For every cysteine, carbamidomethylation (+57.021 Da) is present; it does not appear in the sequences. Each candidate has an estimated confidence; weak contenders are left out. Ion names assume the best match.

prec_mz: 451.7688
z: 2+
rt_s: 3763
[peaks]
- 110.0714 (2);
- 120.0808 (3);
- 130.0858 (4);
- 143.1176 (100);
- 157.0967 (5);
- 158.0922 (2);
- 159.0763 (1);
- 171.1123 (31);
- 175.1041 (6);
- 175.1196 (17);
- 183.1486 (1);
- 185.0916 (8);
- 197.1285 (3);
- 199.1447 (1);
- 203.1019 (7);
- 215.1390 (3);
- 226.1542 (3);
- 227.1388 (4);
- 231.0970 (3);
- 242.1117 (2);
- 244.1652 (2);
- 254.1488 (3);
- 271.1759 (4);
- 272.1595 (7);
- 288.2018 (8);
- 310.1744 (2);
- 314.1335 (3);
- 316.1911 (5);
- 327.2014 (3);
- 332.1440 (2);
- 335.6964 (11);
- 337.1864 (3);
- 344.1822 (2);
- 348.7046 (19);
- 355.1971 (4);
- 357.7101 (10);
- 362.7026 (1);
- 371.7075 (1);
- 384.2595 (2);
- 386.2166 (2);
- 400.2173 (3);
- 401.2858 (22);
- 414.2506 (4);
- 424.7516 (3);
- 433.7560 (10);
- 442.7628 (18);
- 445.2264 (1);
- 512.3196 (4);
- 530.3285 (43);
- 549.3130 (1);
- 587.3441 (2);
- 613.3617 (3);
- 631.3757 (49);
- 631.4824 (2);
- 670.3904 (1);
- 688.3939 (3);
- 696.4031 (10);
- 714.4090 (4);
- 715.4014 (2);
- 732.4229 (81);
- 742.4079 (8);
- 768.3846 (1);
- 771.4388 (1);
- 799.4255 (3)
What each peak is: a2 143.1176 | y1-NH3 158.0922 | b2 171.1123 | y1 175.1196 | internal TT-H2O 185.0916 | internal LT-H2O 197.1285 | internal TT 203.1019 | internal LT 215.1390 | internal TE 231.0970 | a3 244.1652 | b3-H2O 254.1488 | y2-NH3 271.1759 | b3 272.1595 | y2 288.2018 | internal TTE-H2O 314.1335 | y5^2+ 316.1911 | internal TTE 332.1440 | internal TEL 344.1822 | b4-H2O 355.1971 | y6-H2O^2+ 357.7101 | y3-NH3 384.2595 | y3 401.2858 | y7-H2O^2+ 414.2506 | precursor-H2O^2+ 442.7628 | internal LTTE 445.2264 | y4-H2O 512.3196 | y4 530.3285 | y5-H2O 613.3617 | y5 631.3757 | y6-H2O 714.4090 | y6-NH3 715.4014 | y6 732.4229
Call: GLTTELLR (0.99)
Molecular formula: C39H71N11O13
Monoisotopic mass: 901.5233 Da
Precursor mass error: -0.3 ppm
Cleavages seen: 6 of 7
Neutral mass: 901.523 Da

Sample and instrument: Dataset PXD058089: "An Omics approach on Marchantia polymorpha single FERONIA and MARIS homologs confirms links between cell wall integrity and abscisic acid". The origin of the sample is Marchantia polymorpha. Sample conditions: run type: fraction series; material: thallus with rhizoids; pooled conditions: Tak-1, Tak-2, Mpfer-1, Mpmri-1; extract: strong cation exchange fractionation; fraction: SCX fraction 7. The digesting enzyme was trypsin. Run on Q Exactive Plus, fragmented with HCD.